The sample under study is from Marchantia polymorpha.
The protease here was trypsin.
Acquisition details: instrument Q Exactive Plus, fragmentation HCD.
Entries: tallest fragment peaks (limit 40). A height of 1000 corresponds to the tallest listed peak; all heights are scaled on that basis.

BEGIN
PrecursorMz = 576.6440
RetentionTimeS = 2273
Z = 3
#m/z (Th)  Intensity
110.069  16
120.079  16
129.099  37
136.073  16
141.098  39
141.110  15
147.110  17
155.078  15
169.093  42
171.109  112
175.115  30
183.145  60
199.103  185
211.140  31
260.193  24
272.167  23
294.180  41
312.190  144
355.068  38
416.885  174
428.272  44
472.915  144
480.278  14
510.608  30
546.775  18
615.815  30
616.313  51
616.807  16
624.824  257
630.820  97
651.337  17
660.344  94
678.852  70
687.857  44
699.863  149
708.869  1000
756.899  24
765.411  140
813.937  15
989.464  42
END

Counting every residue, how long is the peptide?
Its length is 15 residues.

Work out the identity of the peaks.
428.27 = y3 +RPR | 624.82 = y10^2+ | 660.34 = y11^2+ +A | 708.87 = y12^2+ +P | 472.92 = y12^3+ | 765.41 = y13^2+ +L | 510.61 = y13^3+ | 813.94 = y14^2+ +P | 312.19 = b3 +TPL | 480.28 = b5 +PA | 615.82 = y10-H2O^2+ | 616.31 = y10-NH3^2+ | 651.34 = y11-H2O^2+ | 699.86 = y12-H2O^2+ | 756.90 = y13-NH3^2+ | 294.18 = b3-H2O

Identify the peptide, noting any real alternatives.
TPLPAPPPEREDRPR - confident